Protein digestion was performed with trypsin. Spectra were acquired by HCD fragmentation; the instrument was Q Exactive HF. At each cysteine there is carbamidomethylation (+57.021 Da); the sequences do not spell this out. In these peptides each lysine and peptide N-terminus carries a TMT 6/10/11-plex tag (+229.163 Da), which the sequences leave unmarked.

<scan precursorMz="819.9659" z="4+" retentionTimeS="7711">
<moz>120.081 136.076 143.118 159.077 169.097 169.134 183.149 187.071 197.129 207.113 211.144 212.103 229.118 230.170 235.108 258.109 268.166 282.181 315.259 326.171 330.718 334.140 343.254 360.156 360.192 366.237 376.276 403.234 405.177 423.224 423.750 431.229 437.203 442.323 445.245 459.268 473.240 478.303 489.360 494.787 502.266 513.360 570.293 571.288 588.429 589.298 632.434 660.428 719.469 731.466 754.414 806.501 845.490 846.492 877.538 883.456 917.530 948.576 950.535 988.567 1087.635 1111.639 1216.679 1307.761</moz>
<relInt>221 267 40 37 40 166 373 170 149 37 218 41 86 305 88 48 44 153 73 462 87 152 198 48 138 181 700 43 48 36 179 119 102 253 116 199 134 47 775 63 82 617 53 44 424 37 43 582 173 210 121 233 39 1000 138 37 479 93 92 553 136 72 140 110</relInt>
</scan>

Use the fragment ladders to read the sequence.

A precursor at m/z 819.9659 with charge 4+ means a neutral mass of 3275.834 Da.

Stepping through the y ions from the C-terminus, beginning from water plus a proton (19.018):
y1 376.276: +357.258 = K(+229.16)
y2 489.360: +113.084 = L/I
y3 588.429: +99.069 = V
y4 719.469: +131.040 = M
y5 806.501: +87.032 = S
y6 877.538: +71.037 = A
y7 948.576: +71.038 = A
y8 1111.639: +163.063 = Y
y10 1307.761: +196.122 = maybe P + V; order not shown
Difference between MH+ and the last y ion: 1969.08 = residues left unassigned

b series read N-terminus first; origin at a proton (1.007):
b1 343.254: +342.247 = L/I with the terminal +229.16
b2 442.323: +99.069 = V
b3 513.360: +71.037 = A
b4 660.428: +147.068 = F
b5 731.466: +71.038 = A
b6 846.492: +115.026 = D
b7 917.530: +71.038 = A
b8 988.567: +71.037 = A
b9 1087.635: +99.068 = V
b10 1216.679: +129.044 = E

From b 1216.679, y 1307.761 and the neutral mass: 753.41 = residues left unassigned

These singly charged ions give only part of the sequence: LVAFADAAVE[gap 753.41][gap 196.122]YAASMVLK. L is written for L/I.

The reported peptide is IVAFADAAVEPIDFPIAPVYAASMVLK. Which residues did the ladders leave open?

753.41 Da is PIDFPIA, whose residues add up to 753.406.
196.122 Da is PV, whose residues add up to 196.121.
The peptide's calculated mass is 3275.829 Da.

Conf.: confident, 99%
Identified fragments: {"120.081": "imm. F", "136.076": "imm. Y", "159.077": "int AS", "169.097": "int AP", "169.134": "int PV-28", "183.149": "int PI-28", "187.071": "int AD", "197.129": "int PV", "207.113": "int YA-28", "211.144": "int PI", "229.118": "int VE", "230.170": "cleaved tag", "235.108": "int YA", "258.109": "int ADA", "268.166": "int APV", "282.181": "int PIA", "315.259": "a_1", "326.171": "int VEP", "334.140": "int FAD", "343.254": "b_1", "360.156": "int DFP", "360.192": "int PVY", "376.276": "y_1", "405.177": "int AFAD", "431.229": "int APVY", "442.323": "b_2", "473.240": "int PIDF", "478.303": "int PIAPV", "489.360": "y_2", "502.266": "int PVYAA", "513.360": "b_3", "570.293": "int PIDFP", "588.429": "y_3", "589.298": "int PVYAAS", "632.434": "a_4", "660.428": "b_4", "719.469": "y_4", "731.466": "b_5", "806.501": "y_5", "846.492": "b_6", "877.538": "y_6", "917.530": "b_7", "948.576": "y_7", "988.567": "b_8", "1087.635": "b_9", "1111.639": "y_8", "1216.679": "b_10", "1307.761": "y_10"}